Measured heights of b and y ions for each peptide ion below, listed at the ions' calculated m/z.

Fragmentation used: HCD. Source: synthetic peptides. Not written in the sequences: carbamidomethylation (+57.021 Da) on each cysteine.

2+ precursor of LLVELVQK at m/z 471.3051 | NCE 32
147.113/7 "y1"; 227.175/63 "b2"; 244.166/1 "y4 2+"; 275.171/37 "y2"; 326.244/4 "b3"; 358.221/4 "y6 2+";
374.240/24 "y3"; 455.286/8 "b4"; 487.324/29 "y4"; 568.370/1 "b5"; 616.366/40 "y5"; 715.435/100 "y6";
828.519/19 "y7"

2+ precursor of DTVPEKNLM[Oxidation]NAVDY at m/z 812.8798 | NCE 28
182.081/46 "y1"; 217.082/93 "b2"; 297.108/100 "y2"; 316.150/28 "b3"; 396.177/13 "y3"; 413.203/4 "b4";
522.755/13 "b9 2+"; 579.777/23 "b10 2+"; 581.257/4 "y5"; 606.782/13 "y10 2+"; 615.295/64 "b11 2+"; 655.308/32 "y11 2+";
728.292/3 "y6"; 784.384/11 "b7"; 1044.503/18 "b9"; 1083.514/7 "y9"; 1158.546/6 "b10"; 1212.557/7 "y10";
1229.583/15 "b11"; 1309.609/48 "y11"; 1328.651/4 "b12"

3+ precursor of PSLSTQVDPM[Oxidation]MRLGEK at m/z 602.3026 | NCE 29
147.113/22 "y1"; 185.092/26 "b2"; 298.176/6 "b3"; 367.205/7 "y6 2+"; 385.208/7 "b4"; 486.256/4 "b5";
489.249/100 "y8 2+"; 546.762/7 "y9 2+"; 596.297/26 "y10 2+"; 614.314/11 "b6"; 660.326/11 "y11 2+"; 710.850/19 "y12 2+";
713.383/7 "b7"; 754.366/44 "y13 2+"; 810.908/29 "y14 2+"; 828.410/20 "b8"; 854.424/49 "y15 2+"; 880.438/3 "y7";
977.491/36 "y8"; 1092.518/9 "y9"; 1191.586/5 "y10"

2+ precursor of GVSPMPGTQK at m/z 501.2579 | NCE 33
147.113/34 "y1"; 157.097/33 "b2"; 244.129/7 "b3"; 265.650/4 "y5 2+"; 275.171/3 "y2"; 376.219/2 "y3";
379.697/15 "y7 2+"; 423.213/9 "y8 2+"; 433.241/3 "y4"; 530.293/100 "y5"; 661.334/15 "y6"; 758.387/26 "y7";
845.419/15 "y8"

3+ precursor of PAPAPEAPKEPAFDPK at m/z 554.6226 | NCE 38
147.113/15 "y1"; 169.097/44 "b2"; 244.166/100 "y2"; 266.150/5 "b3"; 337.187/8 "b4"; 359.193/2 "y3";
506.261/3 "y4"; 514.774/1 "y9 2+"; 550.293/2 "y10 2+"; 563.282/2 "b6"; 577.298/2 "y5"; 614.814/1 "y11 2+";
634.320/7 "b7"; 652.338/6 "b13 2+"; 663.340/14 "y12 2+"; 674.351/14 "y6"; 698.859/2 "y13 2+"; 747.385/3 "y14 2+";
782.904/1 "y15 2+"; 803.393/5 "y7"; 931.488/1 "y8"; 1028.541/7 "y9"; 1099.578/2 "y10"; 1325.674/1 "y12"

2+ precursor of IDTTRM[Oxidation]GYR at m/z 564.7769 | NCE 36
175.119/86 "y1"; 229.118/49 "b2"; 330.166/6 "b3"; 338.182/10 "y2"; 395.204/25 "y3"; 400.198/4 "y6 2+";
431.214/4 "b4"; 450.721/100 "y7 2+"; 542.239/13 "y4"; 587.315/18 "b5"

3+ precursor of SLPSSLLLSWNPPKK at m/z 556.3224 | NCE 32
147.113/11 "y1"; 201.123/44 "b2"; 235.160/6 "y4 2+"; 275.208/2 "y2"; 292.182/2 "y5 2+"; 298.176/1 "b3";
372.261/9 "y3"; 385.208/31 "b4"; 428.737/8 "y7 2+"; 469.313/90 "y4"; 485.279/3 "y8 2+"; 541.821/4 "y9 2+";
583.356/31 "y5"; 585.324/4 "b6"; 598.364/2 "y10 2+"; 641.880/10 "y11 2+"; 685.396/15 "y12 2+"; 698.408/10 "b7";
733.922/100 "y13 2+"; 769.436/22 "y6"; 856.468/62 "y7"; 969.552/45 "y8"; 1082.636/20 "y9"; 1195.720/4 "y10";
1282.752/7 "y11"; 1369.784/5 "y12"

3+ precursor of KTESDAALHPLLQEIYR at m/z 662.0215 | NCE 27
175.119/8 "y1"; 230.150/6 "b2"; 338.182/3 "y2"; 359.193/3 "b3"; 408.709/1 "b8 2+"; 446.225/1 "b4";
451.266/6 "y3"; 477.238/56 "b9 2+"; 516.298/83 "y8 2+"; 525.764/4 "b10 2+"; 561.251/8 "b5"; 580.309/7 "y4";
582.306/13 "b11 2+"; 584.827/19 "y9 2+"; 632.289/2 "b6"; 638.848/7 "b12 2+"; 641.369/3 "y10 2+"; 676.888/5 "y11 2+";
702.878/2 "b13 2+"; 703.326/7 "b7"; 708.367/16 "y5"; 712.406/17 "y12 2+"; 767.399/6 "b14 2+"; 769.920/5 "y13 2+";
813.436/17 "y14 2+"; 816.410/46 "b8"; 821.452/27 "y6"; 823.941/3 "b15 2+"; 877.957/33 "y15 2+"; 905.473/1 "b16 2+";
928.481/75 "y16 2+"; 934.536/8 "y7"; 953.469/36 "b9"; 1031.588/100 "y8"; 1168.647/11 "y9"; 1281.731/2 "y10"

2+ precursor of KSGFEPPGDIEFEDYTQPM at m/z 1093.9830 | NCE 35
150.058/9 "y1"; 216.134/1 "b2"; 247.111/100 "y2"; 375.170/3 "y3"; 420.224/2 "b4"; 514.756/1 "b10 2+";
549.267/22 "b5"; 579.277/2 "b11 2+"; 646.320/4 "b6"; 652.812/2 "b12 2+"; 717.333/2 "b13 2+"; 743.372/1 "b7";
774.846/2 "b14 2+"; 800.394/1 "b8"; 906.902/1 "b16 2+"; 915.421/8 "b9"; 1028.505/7 "b10"; 1157.547/7 "b11";
1304.616/2 "b12"; 1433.658/2 "b13"; 1548.685/1 "b14"

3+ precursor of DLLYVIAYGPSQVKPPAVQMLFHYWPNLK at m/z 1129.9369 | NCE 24
147.113/7 "y1"; 229.118/16 "b2"; 342.202/30 "b3"; 471.293/26 "y4"; 505.266/38 "b4"; 604.334/43 "b5";
657.372/12 "y5"; 717.418/35 "b6"; 788.455/44 "b7"; 820.435/7 "y6"; 872.456/6 "y14 2+"; 920.982/44 "y15 2+";
951.519/25 "b8"; 957.494/10 "y7"; 985.029/13 "y16 2+"; 1008.540/19 "b9"; 1034.564/13 "y17 2+"; 1098.593/15 "y18 2+";
1104.562/10 "y8"; 1142.624/11 "b21 2+"; 1190.635/48 "y20 2+"; 1217.647/8 "y9"; 1219.146/100 "y21 2+"; 1284.688/7 "b23 2+";
1300.678/56 "y22 2+"; 1336.196/61 "y23 2+"; 1366.219/7 "b24 2+"; 1392.738/41 "y24 2+"; 1419.752/8 "b13"; 1442.273/13 "y25 2+";
1459.259/9 "b25 2+"; 1523.804/17 "y26 2+"; 1547.847/6 "b14"

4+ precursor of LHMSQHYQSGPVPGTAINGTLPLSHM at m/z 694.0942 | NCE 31
251.150/19 "b2"; 287.117/17 "y2"; 292.647/7 "y5 2+"; 374.149/17 "y3"; 382.191/5 "b3"; 449.205/3 "b7 2+";
487.233/6 "y4"; 556.751/4 "b9 2+"; 584.286/84 "y5"; 585.261/37 "b10 2+"; 633.788/17 "b11 2+"; 659.320/3 "b19 3+";
683.322/100 "b12 2+"; 697.370/14 "y6"; 734.340/5 "b6"; 760.359/11 "b14 2+"; 798.418/4 "y7"; 810.883/7 "b15 2+";
846.402/15 "b16 2+"; 855.439/19 "y8"; 897.404/6 "b7"; 969.482/27 "y9"; 1025.462/4 "b8"; 1082.566/6 "y10";
1112.494/4 "b9"; 1169.516/9 "b10"; 1365.637/39 "b12"

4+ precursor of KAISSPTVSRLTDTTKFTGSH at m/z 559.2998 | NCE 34
156.077/100 "y1"; 200.139/7 "b2"; 226.119/2 "y6 3+"; 243.109/7 "y2"; 300.130/7 "y3"; 313.223/4 "b3";
338.674/6 "y6 2+"; 389.198/2 "y7 2+"; 400.255/2 "b4"; 401.178/13 "y4"; 403.203/3 "y11 3+"; 439.722/11 "y8 2+";
487.287/4 "b5"; 548.246/22 "y5"; 583.304/15 "y16 3+"; 604.301/2 "y11 2+"; 612.315/7 "y17 3+"; 641.325/5 "y18 3+";
676.341/8 "y6"; 678.878/9 "b13 2+"; 682.352/2 "y12 2+"; 702.699/3 "y20 3+"; 725.868/5 "y13 2+"; 729.402/3 "b14 2+";
775.402/3 "y14 2+"; 779.925/4 "b15 2+"; 825.926/3 "y15 2+"; 874.452/10 "y16 2+"; 878.437/3 "y8"; 917.968/3 "y17 2+";
961.484/15 "y18 2+"

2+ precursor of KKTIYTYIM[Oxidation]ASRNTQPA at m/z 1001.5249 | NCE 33
187.108/68 "y2"; 257.197/100 "b2"; 358.245/35 "b3"; 471.329/42 "b4"; 634.392/47 "b5"; 735.440/17 "b6";
773.390/29 "y7"; 844.427/53 "y8"; 844.445/53 "b14 2+"; 898.503/20 "b7"; 908.475/69 "b15 2+"; 991.463/34 "y9";
1104.547/30 "y10"; 1267.610/28 "y11"; 1368.658/44 "y12"; 1531.721/42 "y13"

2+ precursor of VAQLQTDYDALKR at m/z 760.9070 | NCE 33
171.113/27 "b2"; 175.119/28 "y1"; 299.171/98 "b3"; 303.214/10 "y2"; 383.216/2 "y6 2+"; 412.255/18 "b4";
416.298/7 "y3"; 440.730/1 "y7 2+"; 487.335/37 "y4"; 491.254/3 "y8 2+"; 540.314/6 "b5"; 555.283/2 "y9 2+";
602.362/13 "y5"; 611.825/13 "y10 2+"; 641.362/1 "b6"; 675.854/10 "y11 2+"; 711.373/15 "y12 2+"; 756.389/1 "b7";
765.425/41 "y6"; 880.452/33 "y7"; 981.500/100 "y8"; 1109.559/80 "y9"; 1222.643/59 "y10"; 1350.701/7 "y11";
1421.738/2 "y12"